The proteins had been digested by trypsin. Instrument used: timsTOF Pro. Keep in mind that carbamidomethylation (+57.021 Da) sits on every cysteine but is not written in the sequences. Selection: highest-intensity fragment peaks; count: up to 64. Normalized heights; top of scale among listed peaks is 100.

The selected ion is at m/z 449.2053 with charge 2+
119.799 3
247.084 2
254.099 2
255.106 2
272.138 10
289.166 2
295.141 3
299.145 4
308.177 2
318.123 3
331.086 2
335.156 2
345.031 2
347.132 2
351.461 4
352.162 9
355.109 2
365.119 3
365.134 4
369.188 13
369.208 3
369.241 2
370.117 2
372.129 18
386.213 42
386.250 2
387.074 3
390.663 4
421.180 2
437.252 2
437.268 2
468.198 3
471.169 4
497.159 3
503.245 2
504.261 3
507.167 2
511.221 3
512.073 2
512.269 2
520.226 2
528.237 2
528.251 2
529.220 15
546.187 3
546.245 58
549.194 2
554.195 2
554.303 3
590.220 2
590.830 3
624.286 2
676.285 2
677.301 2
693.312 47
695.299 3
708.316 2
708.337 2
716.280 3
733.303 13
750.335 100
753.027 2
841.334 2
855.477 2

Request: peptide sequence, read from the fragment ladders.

The precursor at m/z 449.2053 with charge 2+ has a neutral mass of 896.396 Da.

Stepping through the y ions from the C-terminus, beginning from water plus a proton (19.018):
y2 289.166: +270.148 = tentatively N + R, order unknown
y3 386.213: +97.047 = P
y4 546.245: +160.032 = C(+57.02)
y5 693.312: +147.067 = F
y6 750.335: +57.023 = G
Step from the last y ion to MH+: 147.07 = F

Combined: FGFCP[270.148]. These steps give only the mass of each gap.

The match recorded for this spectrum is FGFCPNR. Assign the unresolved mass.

- NR: calculated 270.144, observed 270.148
Its calculated mass is 896.396 Da, and the precursor gives 896.396.

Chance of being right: 99%
Labelled peaks:
272.14  y2-NH3
289.17  y2
352.16  b3
369.19  y3-NH3
386.21  y3
528.24  y4-H2O
529.22  y4-NH3
546.25  y4
676.29  y5-NH3
693.31  y5
733.30  y6-NH3
750.34  y6